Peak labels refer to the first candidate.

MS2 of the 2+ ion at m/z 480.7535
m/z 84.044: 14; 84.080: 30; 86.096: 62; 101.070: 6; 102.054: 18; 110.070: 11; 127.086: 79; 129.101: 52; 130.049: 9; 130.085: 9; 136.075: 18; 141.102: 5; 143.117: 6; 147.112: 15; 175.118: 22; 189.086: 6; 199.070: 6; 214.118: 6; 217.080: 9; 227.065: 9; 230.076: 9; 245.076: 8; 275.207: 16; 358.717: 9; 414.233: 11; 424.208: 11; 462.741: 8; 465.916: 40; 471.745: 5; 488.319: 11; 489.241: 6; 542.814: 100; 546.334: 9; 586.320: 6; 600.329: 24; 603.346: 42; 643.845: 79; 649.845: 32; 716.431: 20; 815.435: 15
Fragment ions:
147.112 y1
603.346 y5
716.431 y6
358.717 y6++
245.076 b2
129.101 y1-H2O
130.085 y1-NH3
586.320 y5-NH3
227.065 b2-H2O
102.054 a1
217.080 a2
471.745 parent-H2O++
84.044 immonium E-H2O
84.080 immonium K-NH3
86.096 immonium L/I
Suggested sequence: EDLSK(cam)SPK
Confidence: very low, 35%
Observed mass: 959.492 Da

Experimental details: Material from Mus musculus was analysed. Conditions of this sample: material: keratinocytes; genotype: Cre-inducible TurboID-MAP3K1 transgenic. The sample was digested using trypsin. Precursors were fragmented using HCD; instrument: Orbitrap Eclipse.